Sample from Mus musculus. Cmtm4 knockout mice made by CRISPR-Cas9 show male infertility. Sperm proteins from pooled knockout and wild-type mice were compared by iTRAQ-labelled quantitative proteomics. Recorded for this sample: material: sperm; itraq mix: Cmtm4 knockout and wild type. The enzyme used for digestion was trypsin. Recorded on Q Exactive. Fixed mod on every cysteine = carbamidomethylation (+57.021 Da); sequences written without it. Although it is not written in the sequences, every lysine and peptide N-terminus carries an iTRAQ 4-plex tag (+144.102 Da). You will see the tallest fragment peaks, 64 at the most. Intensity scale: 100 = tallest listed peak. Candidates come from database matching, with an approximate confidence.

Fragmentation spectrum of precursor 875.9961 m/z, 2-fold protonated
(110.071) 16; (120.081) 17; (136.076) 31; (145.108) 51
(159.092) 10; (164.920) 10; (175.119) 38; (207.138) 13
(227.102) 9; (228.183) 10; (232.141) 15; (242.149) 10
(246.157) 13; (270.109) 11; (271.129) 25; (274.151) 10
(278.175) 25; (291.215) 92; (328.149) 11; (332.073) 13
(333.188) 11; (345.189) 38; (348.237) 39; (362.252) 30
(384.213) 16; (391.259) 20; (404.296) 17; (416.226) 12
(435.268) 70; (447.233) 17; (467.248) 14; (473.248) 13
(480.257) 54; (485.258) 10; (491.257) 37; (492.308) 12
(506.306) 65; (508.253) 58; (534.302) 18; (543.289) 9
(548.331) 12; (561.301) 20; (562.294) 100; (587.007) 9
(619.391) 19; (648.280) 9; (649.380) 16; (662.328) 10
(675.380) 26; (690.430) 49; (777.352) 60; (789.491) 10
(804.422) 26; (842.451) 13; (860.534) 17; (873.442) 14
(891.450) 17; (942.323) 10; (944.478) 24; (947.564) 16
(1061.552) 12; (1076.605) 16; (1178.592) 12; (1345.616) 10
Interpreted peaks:
562.29 → b5+
291.22 → y1+
435.27 → y3+
506.31 → y4+
145.11 → intact tag
690.43 → y6+
348.24 → y2+
491.26 → b4+
675.38 → b6+
804.42 → b7+
944.48 → b9-H2O+
619.39 → y5+
534.30 → a5+
891.45 → b8+
860.53 → y8+
947.56 → y9+
1076.61 → y10+
232.14 → b1+
873.44 → b8-H2O+
473.25 → b4-H2O+
1061.55 → b10+
416.23 → b3-H2O+
333.19 → b2+
789.49 → y7+
242.15 → int(GAL)
Proposed sequence: STTGALESAVAIASGK
Posterior probability: 0.99
Other contenders: none found
Molecular formula: C69[13C]6H131N19[15N]2O26
Calculated monoisotopic mass: 1749.9716 Da
Mass error: +3.4 ppm
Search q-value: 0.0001
Protein's organism: Mus musculus
Neutral mass: 1749.978 Da
Cleavage: one end was not made by the enzyme
Residues the ladder does not order: T3-G4